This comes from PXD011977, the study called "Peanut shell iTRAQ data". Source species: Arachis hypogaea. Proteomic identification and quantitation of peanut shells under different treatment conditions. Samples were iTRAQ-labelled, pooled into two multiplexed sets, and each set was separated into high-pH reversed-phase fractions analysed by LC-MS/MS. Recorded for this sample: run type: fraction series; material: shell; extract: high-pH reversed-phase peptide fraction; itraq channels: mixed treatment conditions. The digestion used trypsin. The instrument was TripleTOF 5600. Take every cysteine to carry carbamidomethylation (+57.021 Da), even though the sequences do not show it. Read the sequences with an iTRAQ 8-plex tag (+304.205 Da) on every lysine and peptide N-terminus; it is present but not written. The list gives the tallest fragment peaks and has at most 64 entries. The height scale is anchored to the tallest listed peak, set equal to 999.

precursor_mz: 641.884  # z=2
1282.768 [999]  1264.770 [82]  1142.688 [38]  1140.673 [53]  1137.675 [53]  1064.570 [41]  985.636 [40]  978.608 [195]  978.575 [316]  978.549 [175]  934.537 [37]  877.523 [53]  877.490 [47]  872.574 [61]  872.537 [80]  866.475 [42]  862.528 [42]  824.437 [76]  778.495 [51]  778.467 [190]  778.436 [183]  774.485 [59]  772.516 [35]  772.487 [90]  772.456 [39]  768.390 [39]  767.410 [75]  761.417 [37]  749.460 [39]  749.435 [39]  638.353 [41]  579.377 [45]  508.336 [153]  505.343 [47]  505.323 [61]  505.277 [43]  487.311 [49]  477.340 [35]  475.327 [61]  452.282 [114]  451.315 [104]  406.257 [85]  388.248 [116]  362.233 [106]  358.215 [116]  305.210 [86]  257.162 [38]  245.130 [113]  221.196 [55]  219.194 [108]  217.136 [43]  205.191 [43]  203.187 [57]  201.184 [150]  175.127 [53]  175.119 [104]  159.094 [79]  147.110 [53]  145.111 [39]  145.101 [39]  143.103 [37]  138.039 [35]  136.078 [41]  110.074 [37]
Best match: TVPFLFVR (prob. 0.90)
Modified residues: only the fixed ones
Molecular formula: C56[13C]7H99N14[15N]O13
Share of listed intensity explained: 32%
Cleavages seen: 5 of 7
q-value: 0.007
Order taken from the database: P3-F4, F6-V7
Explained peaks: 1282.768 precursor; 778.467 y6; 175.119 y1; 305.210 whole tag; 406.257 b1; 505.323 b2; 877.523 y7; 487.311 b2-H2O; 862.528 b5; 749.460 b4; 257.162 y2-NH3; 761.417 y6-NH3; 477.340 a2